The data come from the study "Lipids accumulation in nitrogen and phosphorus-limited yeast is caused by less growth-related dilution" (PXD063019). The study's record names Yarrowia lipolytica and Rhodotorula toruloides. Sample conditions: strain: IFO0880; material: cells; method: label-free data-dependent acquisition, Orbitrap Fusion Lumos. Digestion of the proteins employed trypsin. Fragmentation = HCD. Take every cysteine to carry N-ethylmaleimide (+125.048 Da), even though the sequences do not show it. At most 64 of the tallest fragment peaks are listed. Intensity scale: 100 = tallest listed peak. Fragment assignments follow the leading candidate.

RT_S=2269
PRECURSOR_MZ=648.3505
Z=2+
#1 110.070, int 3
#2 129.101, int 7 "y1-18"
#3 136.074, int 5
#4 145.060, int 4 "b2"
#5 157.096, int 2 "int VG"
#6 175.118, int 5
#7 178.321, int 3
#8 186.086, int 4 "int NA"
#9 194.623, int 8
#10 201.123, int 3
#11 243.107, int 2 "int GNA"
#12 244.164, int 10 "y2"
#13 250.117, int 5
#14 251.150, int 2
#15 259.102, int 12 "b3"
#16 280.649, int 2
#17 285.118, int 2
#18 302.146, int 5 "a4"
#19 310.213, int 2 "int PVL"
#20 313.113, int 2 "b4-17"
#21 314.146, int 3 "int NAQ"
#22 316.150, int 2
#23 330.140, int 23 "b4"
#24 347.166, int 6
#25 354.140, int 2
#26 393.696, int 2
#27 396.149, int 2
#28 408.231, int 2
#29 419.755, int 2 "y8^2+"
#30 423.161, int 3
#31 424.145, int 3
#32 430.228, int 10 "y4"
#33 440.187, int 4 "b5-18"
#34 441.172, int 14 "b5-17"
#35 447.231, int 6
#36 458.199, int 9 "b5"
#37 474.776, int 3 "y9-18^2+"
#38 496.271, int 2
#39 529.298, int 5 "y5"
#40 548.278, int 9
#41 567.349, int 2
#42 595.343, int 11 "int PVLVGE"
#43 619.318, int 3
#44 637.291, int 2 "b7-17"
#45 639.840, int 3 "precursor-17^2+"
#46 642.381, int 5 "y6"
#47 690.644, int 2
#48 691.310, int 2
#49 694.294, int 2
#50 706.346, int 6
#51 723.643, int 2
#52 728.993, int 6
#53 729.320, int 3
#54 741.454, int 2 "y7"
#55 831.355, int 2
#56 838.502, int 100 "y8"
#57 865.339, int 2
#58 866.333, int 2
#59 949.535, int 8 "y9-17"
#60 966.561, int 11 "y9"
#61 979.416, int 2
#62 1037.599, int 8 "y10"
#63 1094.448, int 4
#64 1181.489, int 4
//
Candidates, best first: {"SGNAQPVLVGEPK": "near certain"}
Modifications: none | Molecular formula: C56H94N16O19 | Precursor mass error: -1.3 ppm | Bonds covered: 9 of 12 | Residues whose order the peaks leave open: S1-G2, G10-E11, P12-K13